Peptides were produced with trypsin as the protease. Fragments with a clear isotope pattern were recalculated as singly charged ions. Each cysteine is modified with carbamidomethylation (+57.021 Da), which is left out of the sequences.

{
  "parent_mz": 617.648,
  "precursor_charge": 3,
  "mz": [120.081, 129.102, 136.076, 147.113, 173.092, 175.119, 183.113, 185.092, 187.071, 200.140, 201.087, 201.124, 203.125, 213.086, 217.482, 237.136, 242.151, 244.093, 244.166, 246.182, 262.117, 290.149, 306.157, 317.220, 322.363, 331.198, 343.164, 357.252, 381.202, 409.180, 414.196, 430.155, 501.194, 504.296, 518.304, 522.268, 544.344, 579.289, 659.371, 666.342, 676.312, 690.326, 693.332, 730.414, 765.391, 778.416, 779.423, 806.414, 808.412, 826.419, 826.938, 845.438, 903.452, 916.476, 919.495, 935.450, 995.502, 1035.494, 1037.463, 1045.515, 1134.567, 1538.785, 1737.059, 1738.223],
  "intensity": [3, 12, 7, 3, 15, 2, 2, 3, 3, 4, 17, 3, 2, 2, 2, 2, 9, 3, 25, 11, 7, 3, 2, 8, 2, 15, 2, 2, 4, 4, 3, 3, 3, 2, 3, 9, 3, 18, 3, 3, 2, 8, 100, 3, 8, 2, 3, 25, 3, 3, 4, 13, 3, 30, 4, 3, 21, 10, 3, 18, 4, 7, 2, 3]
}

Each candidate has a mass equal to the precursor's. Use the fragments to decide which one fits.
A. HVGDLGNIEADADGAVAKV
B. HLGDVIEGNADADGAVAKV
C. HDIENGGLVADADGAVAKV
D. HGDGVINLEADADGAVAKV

A; HVGDLGNIEADADGAVAKV. The matched b and y ions number 17 for A, 10 for B, 9 for C and 14 for D.

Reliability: 0.99
Peak assignments: 173.092 [EA-CO internal], 187.071 [AD internal], 200.140 [AK internal], 201.087 [EA internal], 237.136 [b2], 242.151 [AVA internal], 244.093 [ADG internal], 244.166 [y5++], 246.182 [y2], 290.149 [b6++], 317.220 [y3], 343.164 [GDLG internal], 409.180 [b4], 414.196 [GNIE internal], 522.268 [b5], 544.344 [y6], 579.289 [b6], 659.371 [y7], 676.312 [b7-NH3], 693.332 [b7], 730.414 [y8], 806.414 [b8], 845.438 [y9], 916.476 [y10], 935.450 [b9], 1045.515 [y11]